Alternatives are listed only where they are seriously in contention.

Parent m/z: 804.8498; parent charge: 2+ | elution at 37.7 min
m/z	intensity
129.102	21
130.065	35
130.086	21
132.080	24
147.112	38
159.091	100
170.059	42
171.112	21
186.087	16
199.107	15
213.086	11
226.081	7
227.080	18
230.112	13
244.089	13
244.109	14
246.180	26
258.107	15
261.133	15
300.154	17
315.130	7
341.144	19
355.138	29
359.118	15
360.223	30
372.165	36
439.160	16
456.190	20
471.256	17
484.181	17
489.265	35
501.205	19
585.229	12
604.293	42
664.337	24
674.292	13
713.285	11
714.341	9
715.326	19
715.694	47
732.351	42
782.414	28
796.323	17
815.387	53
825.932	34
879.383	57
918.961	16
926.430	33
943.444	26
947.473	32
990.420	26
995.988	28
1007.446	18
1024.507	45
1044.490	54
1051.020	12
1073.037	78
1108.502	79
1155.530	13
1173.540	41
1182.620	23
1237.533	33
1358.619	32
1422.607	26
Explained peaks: y1 +K 147.112, y2 +V 246.180, y3 +N 360.223, y4 +E 489.265, y5 +D 604.293, y6 +Q 732.351, y7 +M(+15.99) 879.383, y8 +Q 1007.446, y9 +T 1108.502, y10 +E 1237.533, y12 +GQ 1422.607, b2 +WG 244.109, b3 +Q 372.165, b4 +E 501.205, y1-H2O 129.102, y1-NH3 130.086, y4-H2O 471.256, y6-H2O 714.341, y6-NH3 715.326, y7-CH4SO 815.387, y8-CH4SO 943.444, y8-NH3 990.420, y9-CH4SO 1044.490, y10-CH4SO 1173.540, y11-H2O++ 674.292, y12-CH4SO 1358.619, b3-NH3 355.138, b4-NH3 484.181, b5-NH3 585.229, b6-NH3 713.285, internal GQ 186.087, internal TQ 230.112, internal QE 258.107, internal GQE 315.130, internal DEN 359.118, immonium W 159.091
Peptide candidates:
1. WGQETQM(+15.99)QDENVK | very strong
PTMs: oxidation on M7
Chemical formula: C66H101N19O26S
Monoisotopic mass: 1607.6886 Da
Precursor error: -2.2 ppm
Intensity explained: 60%
Species: Mytilus edulis
Observed mass: 1607.685 Da

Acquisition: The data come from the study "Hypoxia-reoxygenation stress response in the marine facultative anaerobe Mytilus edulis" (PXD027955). The sample was prepared from Mytilus edulis. Conditions of this sample: material: digestive gland mitochondria; extract: phosphoprotein enrichment; treatment: hypoxia-reoxygenation (10 min anoxia, 15 min reoxygenation). The protease here was trypsin. The experiment used Q Exactive as its mass spectrometer.